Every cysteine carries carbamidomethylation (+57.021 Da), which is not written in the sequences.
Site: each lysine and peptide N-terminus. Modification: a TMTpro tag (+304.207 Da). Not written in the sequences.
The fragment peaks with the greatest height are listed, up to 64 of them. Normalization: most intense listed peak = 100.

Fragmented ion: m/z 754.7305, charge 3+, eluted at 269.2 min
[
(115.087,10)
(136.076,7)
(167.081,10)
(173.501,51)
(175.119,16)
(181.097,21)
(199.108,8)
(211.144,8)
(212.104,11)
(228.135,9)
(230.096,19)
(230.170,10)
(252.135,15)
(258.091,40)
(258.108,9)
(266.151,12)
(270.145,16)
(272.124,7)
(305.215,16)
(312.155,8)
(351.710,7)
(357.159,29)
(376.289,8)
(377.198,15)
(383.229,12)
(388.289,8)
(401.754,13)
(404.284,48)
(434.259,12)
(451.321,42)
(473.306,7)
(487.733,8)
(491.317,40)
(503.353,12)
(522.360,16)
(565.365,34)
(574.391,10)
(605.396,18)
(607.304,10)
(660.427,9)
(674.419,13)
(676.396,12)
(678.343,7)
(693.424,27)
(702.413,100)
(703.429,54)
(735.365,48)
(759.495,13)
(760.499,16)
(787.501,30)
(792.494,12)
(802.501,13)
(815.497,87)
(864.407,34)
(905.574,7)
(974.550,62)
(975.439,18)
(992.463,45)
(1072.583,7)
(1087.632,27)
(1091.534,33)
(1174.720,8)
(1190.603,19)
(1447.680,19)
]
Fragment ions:
175.119,y_1
377.198,y_3
607.304,y_5
678.343,y_6
735.365,y_7
864.407,y_8
992.463,y_9
1091.534,y_10
1190.603,y_11
1447.680,y_13
404.284,b_1
491.317,b_2
702.413,b_4
815.497,b_5
1072.583,b_7
975.439,y_9-NH3
487.733,y_9-H2O 2+
473.306,b_2-H2O
376.289,a_1
674.419,a_4
787.501,a_5
211.144,int(LP)
212.104,int(PN)
228.135,int(NL)
230.096,int(PC-CO)
258.091,int(PC)
258.108,int(QE)
357.159,int(PCV)
305.215,tag ion
First choice: VSPNLPCVVQEGAMVMAR
Confidence in the match: 0.99
Not ruled out: nothing close
Elemental formula: C90[13C]7H165N25[15N]2O28S3
Precursor error: +1.8 ppm
Explained intensity: 55%
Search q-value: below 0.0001
Source protein: Pyrroline-5-carboxylate reductase 3 (Pycr3, Q9DCC4)
Organism: Mus musculus
Probable second peptide in the scan: VVAEVGDIPTALVQNK (3+), giving y_1 451.321, b_2 503.353, y_2 565.365, b_3 574.391, y_3 693.424, b_4 703.429, y_4 792.494, b_5 802.501, y_5 905.574, b_7 974.550, b_8 1087.632, y_8 1174.720

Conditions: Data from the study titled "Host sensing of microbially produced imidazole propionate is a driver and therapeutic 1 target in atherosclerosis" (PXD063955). The sample derives from Mus musculus. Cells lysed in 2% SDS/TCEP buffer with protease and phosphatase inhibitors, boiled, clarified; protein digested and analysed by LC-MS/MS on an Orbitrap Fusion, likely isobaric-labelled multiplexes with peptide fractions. Proteolysis: trypsin. Run on Orbitrap Fusion, fragmented with HCD.